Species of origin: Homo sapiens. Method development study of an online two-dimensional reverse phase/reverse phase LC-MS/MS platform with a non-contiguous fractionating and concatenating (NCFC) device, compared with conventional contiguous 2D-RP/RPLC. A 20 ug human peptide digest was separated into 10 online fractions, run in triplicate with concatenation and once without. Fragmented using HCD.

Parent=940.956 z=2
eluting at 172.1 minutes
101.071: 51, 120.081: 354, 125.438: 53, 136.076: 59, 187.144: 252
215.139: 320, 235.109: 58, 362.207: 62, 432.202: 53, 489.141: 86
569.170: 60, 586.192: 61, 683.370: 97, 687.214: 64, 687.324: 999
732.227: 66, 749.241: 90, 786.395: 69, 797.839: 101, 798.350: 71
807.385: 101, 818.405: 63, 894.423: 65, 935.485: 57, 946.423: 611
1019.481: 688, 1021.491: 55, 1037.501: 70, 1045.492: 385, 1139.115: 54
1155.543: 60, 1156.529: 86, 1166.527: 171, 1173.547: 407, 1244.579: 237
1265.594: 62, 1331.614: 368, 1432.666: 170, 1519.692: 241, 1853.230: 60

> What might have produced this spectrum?
TLFSTSAQVC[Carbamidomethyl]VPTGC[Carbamidomethyl]PR
Estimated probability: 0.99

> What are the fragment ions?
101.071 (immonium Q) | 120.081 (immonium F) | 187.144 (a2+) | 215.139 (b2+) | 235.109 (int(FS)) | 362.207 (b3+) | 432.202 (y3+) | 687.324 (y6+) | 786.395 (y7+) | 818.405 (b8-H2O+) | 935.485 (b9+) | 946.423 (y8+) | 1045.492 (y9+) | 1155.543 (y10-H2O+) | 1156.529 (y10-NH3+) | 1173.547 (y10+) | 1244.579 (y11+) | 1331.614 (y12+) | 1432.666 (y13+) | 1519.692 (y14+)

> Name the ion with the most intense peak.
The annotation at m/z 687.324 is y6+, which stands for the last 6 residues (PTGCPR), charge 1+.

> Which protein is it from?
Mucin-5AC (MUC5AC, P98088), residues 5261 to 5277.

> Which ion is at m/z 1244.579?
Ion: y11+. m/z: 1244.579. Corresponds to the last 11 residues (AQVCVPTGCPR), charge 1+.